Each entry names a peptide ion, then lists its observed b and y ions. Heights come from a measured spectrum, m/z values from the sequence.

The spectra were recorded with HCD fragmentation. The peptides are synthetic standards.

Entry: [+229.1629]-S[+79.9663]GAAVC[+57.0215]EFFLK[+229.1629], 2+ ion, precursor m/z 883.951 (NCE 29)
376.276/10000 "y1+"
397.169/5498 "b1+"
489.360/3501 "y2+"
525.227/2900 "b3+"
596.264/3000 "b4+"
636.428/3000 "y3+"
695.333/4299 "b5+"
783.497/3999 "y4+"
912.539/2000 "y5+"
984.406/1200 "b7+"
1072.570/6401 "y6+"
1131.474/1200 "b8+"
1171.638/3000 "y7+"
1242.675/2900 "y8+"
1278.543/1700 "b9+"
1370.734/3701 "y10+"

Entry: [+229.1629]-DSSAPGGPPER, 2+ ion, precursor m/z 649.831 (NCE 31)
175.119/4243 "y1+"
345.197/3940 "b1+"
432.229/1212 "b2+"
498.267/1212 "y4+"
519.261/1818 "b3+"
590.298/7271 "b4+"
709.363/6362 "y7+"
744.373/2122 "b6+"
780.400/1515 "y8+"
801.394/10000 "b7+"
867.432/2122 "y9+"
954.464/9395 "y10+"
1124.542/4849 "b10+"

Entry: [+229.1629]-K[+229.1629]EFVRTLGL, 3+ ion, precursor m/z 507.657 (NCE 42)
132.102/4329 "y1+"
189.123/4478 "y2+"
294.218/1791 "b1++"
302.207/597 "y3+"
358.739/6416 "b2++"
403.255/298 "y4+"
432.273/10000 "b3++"
481.807/5820 "b4++"
559.356/2090 "y5+"
559.858/597 "b5++"
658.425/1791 "y6+"
716.471/448 "b2+"
805.493/3284 "y7+"
934.536/2239 "y8+"

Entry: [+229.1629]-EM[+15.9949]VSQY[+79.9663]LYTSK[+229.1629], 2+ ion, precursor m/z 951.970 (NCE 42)
359.213/10000 "b1+"
376.276/5498 "y1+"
463.308/6099 "y2+"
506.248/2400 "b2+"
564.355/5298 "y3+"
605.317/600 "b3+"
692.349/400 "b4+"
727.419/3899 "y4+"
820.407/800 "b5+"
840.503/2100 "y5+"
1063.437/200 "b6+"
1083.532/500 "y6+"
1298.623/700 "y8+"
1397.692/200 "y9+"

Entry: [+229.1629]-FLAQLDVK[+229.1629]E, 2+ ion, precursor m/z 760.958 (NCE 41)
377.239/10000 "b1+"
490.323/5898 "b2+"
505.318/3999 "y2+"
516.300/100 "y7++"
561.360/4199 "b3+"
604.387/5801 "y3+"
687.431/400 "b8++"
689.418/3701 "b4+"
719.414/1899 "y4+"
802.502/1100 "b5+"
832.498/1600 "y5+"
917.529/3899 "b6+"
960.556/600 "y6+"
1016.598/900 "b7+"
1031.593/1200 "y7+"
1144.677/700 "y8+"

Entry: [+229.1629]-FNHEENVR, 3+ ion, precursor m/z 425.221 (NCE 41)
175.119/5298 "y1+"
274.187/1400 "y2+"
314.674/900 "b3++"
377.239/5898 "b1+"
379.195/500 "b4++"
388.230/2000 "y3+"
392.191/300 "y6++"
491.282/10000 "b2+"
517.273/3101 "y4+"
646.315/2900 "y5+"
783.374/200 "y6+"

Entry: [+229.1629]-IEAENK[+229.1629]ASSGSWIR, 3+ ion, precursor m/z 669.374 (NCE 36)
175.119/10000 "y1+"
288.203/909 "y2+"
343.254/3333 "b1+"
472.297/3635 "b2+"
543.334/1515 "b3+"
572.342/1818 "b6++"
607.861/3030 "b7++"
610.851/909 "y9++"
618.336/909 "y5+"
651.377/1515 "b8++"
667.873/2424 "y10++"
672.377/1515 "b4+"
694.893/909 "b9++"
705.368/1212 "y6+"
723.404/1818 "b10++"
766.920/6060 "b11++"
767.912/4849 "y12++"
786.419/1212 "b5+"
792.400/1818 "y7+"
832.434/4849 "y13++"
859.959/4243 "b12++"
863.437/2122 "y8+"
916.501/5151 "b13++"